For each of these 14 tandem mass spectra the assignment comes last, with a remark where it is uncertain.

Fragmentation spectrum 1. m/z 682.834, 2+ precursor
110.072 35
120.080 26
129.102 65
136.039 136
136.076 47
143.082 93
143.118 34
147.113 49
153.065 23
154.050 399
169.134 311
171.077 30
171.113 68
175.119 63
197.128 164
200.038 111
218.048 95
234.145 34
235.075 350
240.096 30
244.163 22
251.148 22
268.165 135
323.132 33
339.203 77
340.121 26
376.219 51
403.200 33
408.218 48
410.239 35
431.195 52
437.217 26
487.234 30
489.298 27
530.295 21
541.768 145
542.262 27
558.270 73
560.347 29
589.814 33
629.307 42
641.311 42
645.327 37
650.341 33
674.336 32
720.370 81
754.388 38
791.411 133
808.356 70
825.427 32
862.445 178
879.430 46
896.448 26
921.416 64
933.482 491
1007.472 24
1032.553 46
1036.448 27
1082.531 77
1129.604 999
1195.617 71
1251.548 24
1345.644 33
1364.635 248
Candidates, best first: {"SM(ox)PVAAAC(cam)ALAASK with an M+1 precursor": "very strong, 99%"}
Calculated mass: 1362.6636 Da | Bond coverage: 10 of 13 | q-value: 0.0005 | Neutral mass: 1363.653 Da (M+1 peak)
Assignments: y1-H2O 129.10 | internal AA 143.08 | internal VA-CO 143.12 | y1 147.11 | internal PV-CO 169.13 | b2-CH4SO 171.08 | internal VA 171.11 | internal PV 197.13 | y2 234.15 | b2 235.08 | internal PVA 268.17 | internal PVAA 339.20 | y4 376.22 | a4 403.20 | internal PVAAA 410.24 | b4 431.20 | y5 489.30 | p-CH4SO^2 650.34 | y7 720.37 | y8 791.41 | y9 862.45 | y10 933.48 | y11 1032.55 | y12 1129.60

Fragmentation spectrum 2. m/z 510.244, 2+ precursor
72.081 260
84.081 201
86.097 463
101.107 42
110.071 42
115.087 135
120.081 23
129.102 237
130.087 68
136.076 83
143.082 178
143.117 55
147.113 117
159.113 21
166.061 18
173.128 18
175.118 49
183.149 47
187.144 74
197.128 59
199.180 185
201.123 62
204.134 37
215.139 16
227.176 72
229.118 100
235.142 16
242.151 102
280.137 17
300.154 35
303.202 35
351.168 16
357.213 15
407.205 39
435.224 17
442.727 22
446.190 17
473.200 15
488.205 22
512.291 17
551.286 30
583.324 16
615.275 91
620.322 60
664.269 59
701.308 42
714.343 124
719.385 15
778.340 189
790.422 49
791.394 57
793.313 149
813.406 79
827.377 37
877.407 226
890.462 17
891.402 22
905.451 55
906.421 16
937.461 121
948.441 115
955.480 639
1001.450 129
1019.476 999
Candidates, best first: {"AAVYLEM(ox)GK plus a sodium ion in place of a proton (+21.982 Da), site not determined": "strong, 90%"}
Neutral mass: 1018.473 Da
Assignments: immonium V 72.08 | immonium K-NH3 84.08 | immonium L/I 86.10 | immonium K 101.11 | a2 115.09 | y1-H2O 129.10 | y1-NH3 130.09 | immonium Y 136.08 | b2 143.08 | y1 147.11 | y2 204.13 | b3 242.15 | y3 351.17 | y5 615.28 | y6-CH4SO 714.34 | y6 778.34 | y7-CH4SO 813.41 | y7 877.41 | y8 948.44 | p 1019.48

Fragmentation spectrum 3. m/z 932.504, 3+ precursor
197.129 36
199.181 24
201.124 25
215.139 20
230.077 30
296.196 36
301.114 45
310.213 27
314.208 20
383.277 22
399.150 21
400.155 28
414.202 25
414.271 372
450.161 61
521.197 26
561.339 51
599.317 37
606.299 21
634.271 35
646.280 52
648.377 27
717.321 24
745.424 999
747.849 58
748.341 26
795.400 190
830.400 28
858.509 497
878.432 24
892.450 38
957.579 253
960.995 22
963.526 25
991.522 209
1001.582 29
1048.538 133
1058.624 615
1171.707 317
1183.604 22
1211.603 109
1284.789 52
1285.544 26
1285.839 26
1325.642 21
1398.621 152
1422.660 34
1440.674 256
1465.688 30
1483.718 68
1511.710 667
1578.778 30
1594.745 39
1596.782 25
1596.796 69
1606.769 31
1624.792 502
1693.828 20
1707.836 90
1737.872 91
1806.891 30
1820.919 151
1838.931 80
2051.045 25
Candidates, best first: {"ILRED(-h2o)GEPVGYNDALITVLPSFPGIK": "weak, 60%", "ILRE(-h2o)DGEPVGYNDALITVLPSFPGIK": "very weak, 15%", "ILREDGE(-h2o)PVGYNDALITVLPSFPGIK": "very weak, 15%"}
The peaks do not settle the modification site.
Neutral mass: 2794.490 Da
Assignments (best match): internal PV 197.13 | a2 199.18 | internal TV 201.12 | internal IT 215.14 | internal ND 230.08 | internal ITV-H2O 296.20 | internal NDA 301.11 | internal VLP 310.21 | internal ITV 314.21 | b3 383.28 | y4 414.27 | internal GYND 450.16 | y5 561.34 | internal PSFPGI 599.32 | b11^2 606.30 | internal PVGYND 646.28 | y6 648.38 | y7 745.42 | b14-NH3^2 747.85 | b7 795.40 | y8 858.51 | b8 892.45 | y9 957.58 | b18-NH3^2 961.00 | a9 963.53 | b9 991.52 | b10 1048.54 | y10 1058.62 | y11 1171.71 | a11 1183.60 | b11 1211.60 | y12 1284.79 | b12 1325.64 | b13-H2O 1422.66 | b13 1440.67 | a14 1483.72 | b14 1511.71 | a15 1596.80 | b15-H2O 1606.77 | b15 1624.79 | b16 1737.87 | b17-H2O 1820.92 | b17 1838.93

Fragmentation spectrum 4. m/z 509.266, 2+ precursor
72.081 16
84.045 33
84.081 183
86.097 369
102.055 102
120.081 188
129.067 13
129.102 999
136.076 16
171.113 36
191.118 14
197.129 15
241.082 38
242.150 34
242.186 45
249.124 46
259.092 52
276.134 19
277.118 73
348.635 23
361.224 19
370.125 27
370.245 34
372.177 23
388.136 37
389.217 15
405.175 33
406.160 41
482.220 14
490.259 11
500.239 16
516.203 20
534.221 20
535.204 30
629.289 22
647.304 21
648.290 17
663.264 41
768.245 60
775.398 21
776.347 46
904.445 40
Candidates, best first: unassigned
Neutral mass: 1016.517 Da

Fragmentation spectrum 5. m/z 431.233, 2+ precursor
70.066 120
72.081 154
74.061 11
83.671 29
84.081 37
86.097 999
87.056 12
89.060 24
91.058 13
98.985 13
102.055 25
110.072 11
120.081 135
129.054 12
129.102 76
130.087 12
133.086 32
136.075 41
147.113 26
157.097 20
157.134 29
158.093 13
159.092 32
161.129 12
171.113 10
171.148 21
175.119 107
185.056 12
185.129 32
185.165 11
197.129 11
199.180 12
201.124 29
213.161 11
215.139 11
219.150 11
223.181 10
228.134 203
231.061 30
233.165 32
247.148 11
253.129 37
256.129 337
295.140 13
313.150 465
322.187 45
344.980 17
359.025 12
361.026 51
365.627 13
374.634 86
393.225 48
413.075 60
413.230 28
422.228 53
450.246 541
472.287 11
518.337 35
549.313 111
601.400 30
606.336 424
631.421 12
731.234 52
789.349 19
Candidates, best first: {"(fo)-GGLGVGAFR": "strong, 85%"}
Calculated mass: 860.4505 Da | Bond coverage: 6 of 8 | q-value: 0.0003 | Neutral mass: 860.451 Da
Assignments: immonium V 72.08 | immonium L/I 86.10 | immonium F 120.08 | internal GV-CO 129.10 | internal GV 157.10 | y1-NH3 158.09 | internal GL 171.11 | y1 175.12 | a3 228.13 | b3 256.13 | b4-H2O 295.14 | b4 313.15 | y2 322.19 | y3 393.23 | p-H2O^2 422.23 | y4 450.25 | y5 549.31 | y6 606.34

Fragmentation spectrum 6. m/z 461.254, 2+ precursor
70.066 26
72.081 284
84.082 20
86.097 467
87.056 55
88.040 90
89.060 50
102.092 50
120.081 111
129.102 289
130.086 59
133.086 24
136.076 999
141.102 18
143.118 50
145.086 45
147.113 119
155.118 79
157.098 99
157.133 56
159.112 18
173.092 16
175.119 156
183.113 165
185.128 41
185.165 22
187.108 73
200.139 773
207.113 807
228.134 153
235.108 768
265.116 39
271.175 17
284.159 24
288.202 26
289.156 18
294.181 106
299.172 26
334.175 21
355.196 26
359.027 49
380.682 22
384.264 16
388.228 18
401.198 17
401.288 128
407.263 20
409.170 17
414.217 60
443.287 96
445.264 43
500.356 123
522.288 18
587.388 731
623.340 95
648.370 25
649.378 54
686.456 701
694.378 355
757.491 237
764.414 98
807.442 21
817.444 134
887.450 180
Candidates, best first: {"NLATS(fo)LFK": "moderate, 70%"}
Neutral mass: 920.493 Da
Assignments: immonium K-NH3 84.08 | immonium L/I 86.10 | a1 87.06 | immonium F 120.08 | y1-H2O 129.10 | y1-NH3 130.09 | y1 147.11 | a2 200.14 | b2 228.13 | a3 271.18 | y2 294.18 | b3 299.17 | y3 407.26 | y4 522.29 | y5 623.34 | y6 694.38

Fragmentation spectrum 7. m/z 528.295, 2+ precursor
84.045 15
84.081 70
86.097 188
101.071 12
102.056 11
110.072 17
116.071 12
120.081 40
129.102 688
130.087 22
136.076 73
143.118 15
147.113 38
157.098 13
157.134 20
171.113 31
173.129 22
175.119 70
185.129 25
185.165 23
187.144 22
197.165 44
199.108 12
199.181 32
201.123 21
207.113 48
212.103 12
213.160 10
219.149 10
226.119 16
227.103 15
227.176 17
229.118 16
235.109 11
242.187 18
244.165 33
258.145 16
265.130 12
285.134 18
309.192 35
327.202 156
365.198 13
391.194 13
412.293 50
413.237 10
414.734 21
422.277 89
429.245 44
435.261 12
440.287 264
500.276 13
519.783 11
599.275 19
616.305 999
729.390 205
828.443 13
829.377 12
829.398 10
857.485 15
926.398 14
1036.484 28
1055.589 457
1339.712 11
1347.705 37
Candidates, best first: {"(fo)-GLKIPQSER": "moderate, 80%"}
Neutral mass: 1054.575 Da
Assignments: immonium E-H2O 84.05 | immonium K-NH3 84.08 | immonium L/I 86.10 | immonium Q 101.07 | immonium E 102.06 | a2 171.11 | y1 175.12 | b2 199.11 | internal PQ 226.12 | internal LK 242.19 | b3-H2O 309.19 | b3 327.20 | y6^2 365.20 | y3 391.19 | a4 412.29 | b4-H2O 422.28 | y7^2 429.25 | b4 440.29 | p-NH3^2 519.78 | y5-NH3 599.28 | y5 616.31 | y6 729.39 | y7 857.49 | p 1055.59

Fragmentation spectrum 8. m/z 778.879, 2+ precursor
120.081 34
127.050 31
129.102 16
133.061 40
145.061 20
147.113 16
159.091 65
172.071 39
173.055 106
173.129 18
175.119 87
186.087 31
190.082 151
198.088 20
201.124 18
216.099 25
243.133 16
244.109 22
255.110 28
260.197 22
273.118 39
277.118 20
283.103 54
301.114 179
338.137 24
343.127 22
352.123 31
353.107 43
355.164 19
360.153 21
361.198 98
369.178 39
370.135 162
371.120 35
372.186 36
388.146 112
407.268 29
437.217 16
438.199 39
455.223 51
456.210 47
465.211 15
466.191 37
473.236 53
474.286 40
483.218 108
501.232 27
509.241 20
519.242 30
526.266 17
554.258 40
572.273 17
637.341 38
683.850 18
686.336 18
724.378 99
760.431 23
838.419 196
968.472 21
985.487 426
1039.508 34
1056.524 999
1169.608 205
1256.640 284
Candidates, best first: {"N(deam)GQSIAFNSYIWR": "very strong, 98%"}
Calculated mass: 1555.7419 Da | Bond coverage: 11 of 12 | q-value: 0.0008 | Neutral mass: 1555.743 Da
Assignments: immonium F 120.08 | a2 145.06 | immonium W 159.09 | b2 173.06 | internal SI-CO 173.13 | y1 175.12 | internal GQ 186.09 | internal QS-H2O 198.09 | internal SI 201.12 | internal QS 216.10 | a3 273.12 | b3-H2O 283.10 | b3 301.11 | a4 360.15 | y2 361.20 | b4-H2O 370.14 | b4-NH3 371.12 | b4 388.15 | a5 473.24 | y3 474.29 | b5-H2O 483.22 | b5 501.23 | b6-H2O 554.26 | y4 637.34 | y11-H2O^2 683.85 | y5 724.38 | y6 838.42 | y7 985.49 | y8-NH3 1039.51 | y8 1056.52 | y9 1169.61 | y10 1256.64

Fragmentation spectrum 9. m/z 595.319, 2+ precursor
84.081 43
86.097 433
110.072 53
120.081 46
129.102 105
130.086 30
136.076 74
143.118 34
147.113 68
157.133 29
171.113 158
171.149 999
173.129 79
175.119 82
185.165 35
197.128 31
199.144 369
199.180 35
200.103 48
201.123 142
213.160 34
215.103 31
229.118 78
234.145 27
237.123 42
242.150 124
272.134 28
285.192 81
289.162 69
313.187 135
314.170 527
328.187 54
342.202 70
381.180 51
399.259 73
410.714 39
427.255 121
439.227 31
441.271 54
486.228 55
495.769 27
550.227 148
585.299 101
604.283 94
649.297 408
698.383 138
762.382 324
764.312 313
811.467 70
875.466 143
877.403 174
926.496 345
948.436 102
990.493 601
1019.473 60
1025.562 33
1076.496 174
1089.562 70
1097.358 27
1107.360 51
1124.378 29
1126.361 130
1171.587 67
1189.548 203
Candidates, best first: {"VVLTSRDENR with an M+1 precursor": "strong, 95%"}
Calculated mass: 1187.6258 Da | Bond coverage: 5 of 9 | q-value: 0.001 | Neutral mass: 1188.623 Da (M+1 peak)
Assignments: immonium L/I 86.10 | a2 171.15 | y1 175.12 | b2 199.14 | y2-NH3 272.13 | y2 289.16 | y7 877.40 | y8 990.49 | y9 1089.56

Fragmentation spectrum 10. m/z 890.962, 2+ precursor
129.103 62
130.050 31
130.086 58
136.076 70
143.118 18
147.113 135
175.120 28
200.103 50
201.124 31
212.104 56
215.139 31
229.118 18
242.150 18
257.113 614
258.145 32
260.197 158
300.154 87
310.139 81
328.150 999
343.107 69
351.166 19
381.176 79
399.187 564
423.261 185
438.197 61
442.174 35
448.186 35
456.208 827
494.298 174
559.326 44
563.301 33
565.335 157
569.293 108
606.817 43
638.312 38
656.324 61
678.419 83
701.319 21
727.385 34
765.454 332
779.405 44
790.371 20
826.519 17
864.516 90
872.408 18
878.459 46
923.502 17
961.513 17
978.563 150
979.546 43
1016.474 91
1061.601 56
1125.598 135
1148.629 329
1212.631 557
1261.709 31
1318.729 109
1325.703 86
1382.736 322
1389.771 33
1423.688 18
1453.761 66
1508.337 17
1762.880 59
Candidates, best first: {"(fo)-VEAAGLSM(ox)NVSLAAYLK": "moderate, 80%"}
Neutral mass: 1779.909 Da
Assignments: y1-H2O 129.10 | y1-NH3 130.09 | immonium Y 136.08 | y1 147.11 | internal AAG 200.10 | internal LS 201.12 | a2 229.12 | internal AGL 242.15 | b2 257.11 | internal GLS 258.15 | y2 260.20 | a3 300.15 | b3-H2O 310.14 | b3 328.15 | b4-H2O 381.18 | b4 399.19 | y3 423.26 | b5-H2O 438.20 | internal SM(ox)NV 448.19 | b5 456.21 | y4 494.30 | y10^2 563.30 | y5 565.34 | b6 569.29 | y11^2 606.82 | b7-H2O 638.31 | b7 656.32 | y6 678.42 | y14^2 727.39 | y7 765.45 | y8 864.52 | y9 978.56 | b10 1016.47 | y10-CH4SO 1061.60 | y10 1125.60 | y11-CH4SO 1148.63 | y11 1212.63 | y12-CH4SO 1261.71 | y13-CH4SO 1318.73 | y12 1325.70 | y13 1382.74 | y14-CH4SO 1389.77 | y14 1453.76

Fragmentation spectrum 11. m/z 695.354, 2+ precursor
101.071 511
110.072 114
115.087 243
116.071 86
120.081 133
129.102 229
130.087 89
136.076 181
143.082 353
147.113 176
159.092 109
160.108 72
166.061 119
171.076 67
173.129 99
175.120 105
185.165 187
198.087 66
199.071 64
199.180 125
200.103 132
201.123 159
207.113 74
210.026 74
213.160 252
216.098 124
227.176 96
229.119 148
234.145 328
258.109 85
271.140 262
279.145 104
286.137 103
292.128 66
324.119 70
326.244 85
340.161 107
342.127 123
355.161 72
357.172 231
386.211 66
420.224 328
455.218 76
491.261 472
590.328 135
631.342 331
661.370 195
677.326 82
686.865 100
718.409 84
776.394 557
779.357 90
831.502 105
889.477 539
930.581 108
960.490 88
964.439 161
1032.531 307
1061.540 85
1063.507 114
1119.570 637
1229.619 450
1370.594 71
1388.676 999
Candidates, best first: {"AAQSE(me)IDAVAWSK": "strong, 90%"}
Calculated mass: 1388.6936 Da | Bond coverage: 11 of 12 | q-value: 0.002 | Neutral mass: 1388.693 Da
Assignments: immonium Q 101.07 | a2 115.09 | y1-H2O 129.10 | y1-NH3 130.09 | b2 143.08 | y1 147.11 | immonium W 159.09 | internal QS-H2O 198.09 | internal AQ 200.10 | internal ID-CO 201.12 | internal QS 216.10 | internal ID 229.12 | y2 234.15 | b3 271.14 | b4-H2O 340.16 | y3 420.22 | y4 491.26 | y5 590.33 | y6 661.37 | y7 776.39 | y8 889.48 | y9 1032.53 | y10 1119.57 | y11-H2O 1229.62

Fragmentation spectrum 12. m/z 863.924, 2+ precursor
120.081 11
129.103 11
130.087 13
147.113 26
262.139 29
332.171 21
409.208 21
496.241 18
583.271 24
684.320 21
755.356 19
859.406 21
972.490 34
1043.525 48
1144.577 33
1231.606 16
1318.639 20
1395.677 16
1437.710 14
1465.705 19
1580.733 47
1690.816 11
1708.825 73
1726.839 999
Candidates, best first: {"(fo)-FRPNSTQLATSSFDK": "moderate, 80%"}
Neutral mass: 1725.833 Da
Assignments: immonium F 120.08 | y1-H2O 129.10 | y1-NH3 130.09 | y1 147.11 | y2 262.14 | b2 332.17 | y3 409.21 | y4 496.24 | y5 583.27 | y6 684.32 | y7 755.36 | b7 859.41 | b8 972.49 | b9 1043.53 | b10 1144.58 | b11 1231.61 | b12 1318.64 | y13 1395.68 | a13 1437.71 | b13 1465.71 | b14 1580.73 | p 1726.84

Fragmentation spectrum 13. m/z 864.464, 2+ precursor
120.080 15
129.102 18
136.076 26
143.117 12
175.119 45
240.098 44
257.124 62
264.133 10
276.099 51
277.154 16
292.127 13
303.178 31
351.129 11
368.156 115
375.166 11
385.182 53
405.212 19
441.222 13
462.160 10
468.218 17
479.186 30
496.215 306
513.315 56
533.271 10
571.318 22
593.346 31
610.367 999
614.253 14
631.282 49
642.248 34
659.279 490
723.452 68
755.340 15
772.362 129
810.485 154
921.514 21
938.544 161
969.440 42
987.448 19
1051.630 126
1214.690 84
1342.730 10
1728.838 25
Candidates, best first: {"QQQQYLQSLPPLQR with an M+1 precursor": "very strong, 99%"}
Calculated mass: 1725.9162 Da | Bond coverage: 11 of 13 | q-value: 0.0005 | Neutral mass: 1726.913 Da (M+1 peak)
Assignments: immonium Y 136.08 | y1 175.12 | b2-NH3 240.10 | b2 257.12 | internal QY-CO 264.13 | internal YL 277.15 | internal QY 292.13 | y2 303.18 | b3-NH3 368.16 | b3 385.18 | internal QYL 405.21 | b4-NH3 496.22 | y4 513.32 | internal QQYL 533.27 | y5-NH3 593.35 | y5 610.37 | b5-NH3 659.28 | y6 723.45 | b6-NH3 772.36 | y7 810.49 | y8-NH3 921.51 | y8 938.54 | b8-NH3 987.45 | y9 1051.63 | y10 1214.69

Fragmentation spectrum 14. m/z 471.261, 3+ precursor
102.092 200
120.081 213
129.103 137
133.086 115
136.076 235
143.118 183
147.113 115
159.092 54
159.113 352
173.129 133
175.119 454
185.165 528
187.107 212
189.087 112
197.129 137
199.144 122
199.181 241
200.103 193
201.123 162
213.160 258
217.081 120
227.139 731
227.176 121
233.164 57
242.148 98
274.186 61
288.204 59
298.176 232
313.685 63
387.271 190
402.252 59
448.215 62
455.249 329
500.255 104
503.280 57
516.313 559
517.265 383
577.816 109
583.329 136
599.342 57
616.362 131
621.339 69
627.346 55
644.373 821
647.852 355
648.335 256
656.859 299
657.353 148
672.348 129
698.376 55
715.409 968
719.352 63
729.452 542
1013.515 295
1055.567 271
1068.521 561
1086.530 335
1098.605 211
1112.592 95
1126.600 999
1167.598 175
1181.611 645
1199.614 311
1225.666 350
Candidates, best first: {"VSIVLSC(cam)HLT(fo)VR": "strong, 85%"}
Calculated mass: 1410.7653 Da | Bond coverage: 7 of 11 | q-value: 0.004 | Neutral mass: 1410.761 Da
Assignments: a2 159.11 | y1 175.12 | b2 187.11 | y2 274.19 | y4 516.31 | y11-H2O^2 647.85 | y11-NH3^2 648.34 | y11^2 656.86 | y8 1013.52 | y9 1112.59 | y10 1225.67

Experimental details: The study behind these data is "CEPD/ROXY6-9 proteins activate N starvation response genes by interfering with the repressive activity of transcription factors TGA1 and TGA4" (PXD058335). The sample analysed here came from Arabidopsis thaliana. enzyme=trypsin. The mass spectrometer used for acquisition was Q Exactive HF. Multiply charged fragments may be listed at their singly charged m/z, since the data were charge-deconvoluted.